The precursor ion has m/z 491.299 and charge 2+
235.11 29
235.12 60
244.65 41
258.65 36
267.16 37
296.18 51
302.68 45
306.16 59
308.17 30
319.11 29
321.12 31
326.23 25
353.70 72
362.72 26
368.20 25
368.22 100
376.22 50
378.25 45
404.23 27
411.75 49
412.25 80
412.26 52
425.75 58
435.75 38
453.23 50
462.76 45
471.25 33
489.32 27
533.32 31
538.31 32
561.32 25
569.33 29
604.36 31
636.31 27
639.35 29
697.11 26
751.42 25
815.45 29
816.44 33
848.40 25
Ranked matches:
  KGIPHAFVL (80%)
Neutral mass: 980.583 Da
Fragment matches:
| m/z | ion |
|---|---|
| 306.16 | int(PHA) |
| 425.75 | b8(2+) |
| 376.22 | b7(2+) |
| 453.23 | int(PHAF) |
| 302.68 | b6(2+) |
| 378.25 | b4-18 |
| 267.16 | b5(2+) |
| 258.65 | b5-17(2+) |
| 533.32 | b5 |
| 604.36 | b6 |
| 751.42 | b7 |

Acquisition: The sample was sourced from Mus musculus. The sample: material: plasma; extract: endogenous peptide extract. No protease was used to prepare these peptides. Mass spectrometer used: timsTOF HT.